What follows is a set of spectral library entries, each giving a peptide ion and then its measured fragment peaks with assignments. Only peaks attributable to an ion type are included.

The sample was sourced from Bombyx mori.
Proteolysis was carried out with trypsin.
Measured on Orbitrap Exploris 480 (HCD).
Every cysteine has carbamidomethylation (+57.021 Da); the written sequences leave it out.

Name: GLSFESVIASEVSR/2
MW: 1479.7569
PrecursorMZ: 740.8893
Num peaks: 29
158.093 4 y1-NH3
171.113 24 b2
173.129 7 int(LS-CO)
175.120 36 y1
201.124 5 int(LS)
207.114 32 int(SF-CO)
235.108 22 int(SF)
240.135 19 b3-H2O
245.127 5 y2-NH3
249.123 6 int(FE-CO)
258.145 21 b3
262.152 7 y2
277.120 11 int(FE)
346.139 8 int(SFE-H2O)
361.221 10 y3
364.151 11 int(SFE)
387.200 8 b4-H2O
490.266 6 y4
577.296 31 y5
648.334 61 y6
702.350 4 b7-H2O
761.418 100 y7
860.488 35 y8
929.506 5 y9-H2O
947.520 89 y9
1058.551 9 y10-H2O
1076.562 51 y10
1223.634 17 y11
1310.662 17 y12
Assignment confidence: 0.99

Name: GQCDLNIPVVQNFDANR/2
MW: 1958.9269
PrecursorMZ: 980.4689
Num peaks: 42
158.093 1 a2
169.061 2 b2-NH3
175.119 6 y1
186.088 6 b2
197.128 2 int(PV)
228.135 3 int(LN)
229.117 1 int(DL)
276.066 8 int(CD)
343.164 2 int(DLN)
346.118 4 b3
360.200 10 y3
389.150 5 int(CDL)
404.123 2 int(QCD)
443.135 1 b4-H2O
444.120 2 b4-NH3
461.146 4 b4
475.225 3 y4
503.193 6 int(CDLN)
546.235 2 a5
556.221 2 b5-H2O
557.208 2 b5-NH3
574.231 5 b5
622.296 3 y5
670.259 1 b6-H2O
671.247 6 b6-NH3
688.273 4 b6
736.339 5 y6
773.363 2 a7
783.354 1 b7-H2O
784.332 7 b7-NH3
801.359 8 b7
847.376 2 y7-NH3
864.399 8 y7
963.468 10 y8
1062.533 3 y9
1142.567 6 y10-NH3
1159.589 100 y10
1272.673 10 y11
1369.677 1 y12-NH3
1386.718 11 y12
1499.794 2 y13
1614.835 2 y14
Assignment confidence: 0.99

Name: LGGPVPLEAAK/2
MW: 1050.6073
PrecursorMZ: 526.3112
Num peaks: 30
127.087 11 int(GP-CO)
129.103 17 y1-H2O
130.087 8 y1-NH3
143.118 6 a2
147.113 16 y1
155.082 24 int(GP)
169.134 21 int(PV-CO)
171.113 15 b2
183.149 6 int(PL-CO)
197.129 8 int(PV)
200.140 3 a3
211.144 7 int(PL)
212.103 7 int(GGP)
218.151 3 y2
228.135 6 b3
254.151 6 int(GPV)
289.188 7 y3
311.173 6 int(GGPV)
314.688 7 y6++
340.189 8 int(PLE)
411.226 9 int(PLEA)
412.748 5 y8++
418.231 7 y4
482.262 7 int(PLEAA)
531.317 3 y5
628.368 100 y6
727.438 9 y7
824.492 10 y8
881.513 7 y9
938.533 28 y10
Assignment confidence: 0.99

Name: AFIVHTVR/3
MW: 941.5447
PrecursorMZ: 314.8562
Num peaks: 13
110.072 5 immonium H
120.081 100 immonium F
158.093 2 y1-NH3
175.119 9 y1
191.118 51 a2
219.113 7 b2
247.646 2 y4-H2O++
256.651 7 y4++
274.188 2 y2
306.184 4 y5++
375.236 4 y3
512.295 7 y4
611.364 5 y5
Assignment confidence: 0.99

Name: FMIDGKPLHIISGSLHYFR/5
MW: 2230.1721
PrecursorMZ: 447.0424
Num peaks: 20
158.096 16 y1-NH3
175.119 32 y1
251.122 74 a2
279.117 23 b2
311.659 43 y4++
322.189 19 y2
348.205 29 int(PLH)
443.908 30 y11+++
483.745 46 y8++
485.252 100 y3
513.954 29 y13+++
540.286 25 y9++
614.008 15 y16+++
622.311 44 y4
665.359 27 y11++
770.427 22 y13++
879.446 25 y7
966.481 85 y8
1079.566 55 y9
1192.646 19 y10
Assignment confidence: 0.99